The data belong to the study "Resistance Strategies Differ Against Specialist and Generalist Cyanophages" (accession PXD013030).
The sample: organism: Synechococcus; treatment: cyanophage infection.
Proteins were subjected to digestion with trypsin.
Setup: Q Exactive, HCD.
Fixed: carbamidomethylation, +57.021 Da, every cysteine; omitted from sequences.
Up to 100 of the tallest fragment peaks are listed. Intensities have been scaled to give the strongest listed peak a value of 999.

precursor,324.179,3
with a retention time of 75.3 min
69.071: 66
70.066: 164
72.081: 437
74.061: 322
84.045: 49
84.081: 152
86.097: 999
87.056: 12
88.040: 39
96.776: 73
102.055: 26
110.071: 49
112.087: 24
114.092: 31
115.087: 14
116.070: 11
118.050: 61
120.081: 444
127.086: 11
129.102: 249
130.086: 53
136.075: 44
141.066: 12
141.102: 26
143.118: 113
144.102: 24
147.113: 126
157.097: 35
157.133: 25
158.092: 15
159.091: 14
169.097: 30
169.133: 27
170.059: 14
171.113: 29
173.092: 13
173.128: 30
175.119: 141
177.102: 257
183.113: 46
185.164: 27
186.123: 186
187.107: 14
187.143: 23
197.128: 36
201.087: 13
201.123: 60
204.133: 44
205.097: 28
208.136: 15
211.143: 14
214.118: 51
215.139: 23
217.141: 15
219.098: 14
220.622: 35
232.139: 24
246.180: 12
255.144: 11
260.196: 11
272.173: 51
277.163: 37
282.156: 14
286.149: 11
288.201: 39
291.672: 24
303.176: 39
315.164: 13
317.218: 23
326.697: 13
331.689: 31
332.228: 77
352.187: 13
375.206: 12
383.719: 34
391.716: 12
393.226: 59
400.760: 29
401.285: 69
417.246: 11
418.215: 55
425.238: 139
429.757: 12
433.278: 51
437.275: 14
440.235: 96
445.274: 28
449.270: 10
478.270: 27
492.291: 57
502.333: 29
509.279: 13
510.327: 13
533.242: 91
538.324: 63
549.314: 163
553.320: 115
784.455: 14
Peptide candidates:
* GFNVIHQR (prob. 0.99)
PTMs: none
Formula: C43H67N15O11
Calculated mass: 969.5144 Da
Share of listed intensity explained: 47%
Neutral mass: 969.515 Da
Residues whose order the peaks leave open: G1-F2
Peak annotations: 175.119: y1, 303.176: y2, 440.235: y3, 220.622: y3^2, 553.320: y4, 277.163: y4^2, 326.697: y5^2, 383.719: y6^2, 205.097: b2, 158.092: y1-17, 286.149: y2-17, 375.206: y6-17^2, 177.102: a2, 186.123: int NV-28, 214.118: int NV, 72.081: imm. V, 84.045: imm. Q-17, 86.097: imm. L/I, 87.056: imm. N, 110.071: imm. H, 112.087: imm. R-17, 120.081: imm. F